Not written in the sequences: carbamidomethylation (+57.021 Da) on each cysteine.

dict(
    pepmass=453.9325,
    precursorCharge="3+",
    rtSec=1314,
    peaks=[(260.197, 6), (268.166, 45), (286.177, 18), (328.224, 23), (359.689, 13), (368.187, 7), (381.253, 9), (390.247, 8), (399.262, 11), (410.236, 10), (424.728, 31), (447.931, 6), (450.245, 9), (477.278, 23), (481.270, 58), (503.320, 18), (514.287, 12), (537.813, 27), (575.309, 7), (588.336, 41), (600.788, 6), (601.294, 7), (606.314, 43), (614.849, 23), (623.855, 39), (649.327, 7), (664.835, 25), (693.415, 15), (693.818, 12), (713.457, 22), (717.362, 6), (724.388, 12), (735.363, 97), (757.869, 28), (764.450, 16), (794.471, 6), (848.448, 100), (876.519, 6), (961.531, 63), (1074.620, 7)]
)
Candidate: IATLLLEESSKR
Confidence in the match: secure
Formula: C59H106N16O20 | Explained intensity: 69% | Bonds covered: 8 of 11 | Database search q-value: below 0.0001 | Precursor neutral mass: 1358.776 Da
Ions assigned: {"268.166": "b3-H2O", "286.177": "b3", "328.224": "int. TLL", "368.187": "y6^2+", "381.253": "b4-H2O", "390.247": "y3", "399.262": "b4", "424.728": "y7^2+", "447.931": "precursor-H2O^3+", "477.278": "y4", "481.270": "y8^2+", "537.813": "y9^2+", "588.336": "y10^2+", "614.849": "y11-H2O^2+", "623.855": "y11^2+", "735.363": "y6", "848.448": "y7", "961.531": "y8", "1074.620": "y9"}

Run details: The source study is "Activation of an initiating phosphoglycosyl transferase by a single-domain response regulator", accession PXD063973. In terms of species, the sample is from Myxococcus xanthus DK 1622. Conditions of this sample: strain: DK1622 background; material: cells. The sample was digested using trypsin. MS/MS on Orbitrap Exploris 480, fragmentation by HCD.